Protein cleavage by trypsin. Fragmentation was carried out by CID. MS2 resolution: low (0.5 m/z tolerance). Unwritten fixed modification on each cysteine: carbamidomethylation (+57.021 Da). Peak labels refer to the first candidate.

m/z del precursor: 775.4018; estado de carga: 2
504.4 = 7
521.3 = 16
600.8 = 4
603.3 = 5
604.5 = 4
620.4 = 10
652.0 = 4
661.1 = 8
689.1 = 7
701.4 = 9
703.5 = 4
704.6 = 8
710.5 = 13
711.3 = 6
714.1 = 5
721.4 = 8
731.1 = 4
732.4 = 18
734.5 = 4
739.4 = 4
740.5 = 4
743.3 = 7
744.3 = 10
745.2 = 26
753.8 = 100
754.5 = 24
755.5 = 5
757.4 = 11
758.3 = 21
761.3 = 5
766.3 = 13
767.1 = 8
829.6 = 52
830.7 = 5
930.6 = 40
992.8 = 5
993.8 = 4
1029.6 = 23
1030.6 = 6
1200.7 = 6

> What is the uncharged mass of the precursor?
1548.789 Da, calculated as (m/z − 1.00728) × 2.

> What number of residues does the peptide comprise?
It contains 13 residues.

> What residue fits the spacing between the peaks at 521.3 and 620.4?
Gap: 99.1 | Match: valine (V) | Residue mass: 99.1

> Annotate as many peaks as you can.
- 504.4: b3-NH3
- 521.3: b3
- 600.8: y11^2
- 603.3: b4-NH3
- 620.4: b4
- 721.4: b5
- 732.4: y7
- 766.3: parent-H2O^2
- 829.6: y8
- 830.7: y8 M+1
- 930.6: y9
- 1029.6: y10
- 1200.7: y11

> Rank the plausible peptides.
WYK(+43.01)VTPGATDIQK
Certainty: 85%